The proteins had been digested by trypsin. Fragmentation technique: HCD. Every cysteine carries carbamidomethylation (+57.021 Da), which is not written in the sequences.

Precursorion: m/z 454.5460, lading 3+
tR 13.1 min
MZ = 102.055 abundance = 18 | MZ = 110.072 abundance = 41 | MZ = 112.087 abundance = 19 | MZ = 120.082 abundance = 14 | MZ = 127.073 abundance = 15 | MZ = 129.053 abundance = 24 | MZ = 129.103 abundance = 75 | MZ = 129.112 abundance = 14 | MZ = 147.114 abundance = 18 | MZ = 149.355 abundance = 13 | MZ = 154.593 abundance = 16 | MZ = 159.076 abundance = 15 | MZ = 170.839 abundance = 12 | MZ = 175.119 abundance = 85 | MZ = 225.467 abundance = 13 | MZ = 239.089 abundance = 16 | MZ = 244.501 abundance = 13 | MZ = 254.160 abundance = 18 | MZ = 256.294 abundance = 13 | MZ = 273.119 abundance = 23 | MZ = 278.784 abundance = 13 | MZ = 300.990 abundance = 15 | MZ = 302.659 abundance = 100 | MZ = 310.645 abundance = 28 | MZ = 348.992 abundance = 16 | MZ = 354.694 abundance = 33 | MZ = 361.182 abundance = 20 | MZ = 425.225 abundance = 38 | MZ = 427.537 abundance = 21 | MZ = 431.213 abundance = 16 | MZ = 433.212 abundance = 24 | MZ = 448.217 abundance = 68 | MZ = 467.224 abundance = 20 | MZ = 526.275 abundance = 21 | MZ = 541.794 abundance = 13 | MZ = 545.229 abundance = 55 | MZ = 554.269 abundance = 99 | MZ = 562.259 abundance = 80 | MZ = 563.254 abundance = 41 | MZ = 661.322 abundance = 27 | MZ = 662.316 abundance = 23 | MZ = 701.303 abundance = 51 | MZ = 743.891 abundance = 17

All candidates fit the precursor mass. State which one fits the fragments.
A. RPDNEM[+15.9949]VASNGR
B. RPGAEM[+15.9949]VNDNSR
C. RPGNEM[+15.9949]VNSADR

RPGNEM[+15.9949]VNSADR, option C.

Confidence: 99%
Annotated peaks: immonium E = 102.055, immonium R-NH3 = 112.087, a1 = 129.112, internal-SA = 159.076, y1 = 175.119, b2 = 254.160, y2-NH3 = 273.119, y3 = 361.182, b4 = 425.225, prec-CH4SO+++ = 433.212, y4 = 448.217, a5 = 526.275, y5-NH3 = 545.229, b5 = 554.269, y5 = 562.259, y6 = 661.322, b6 = 701.303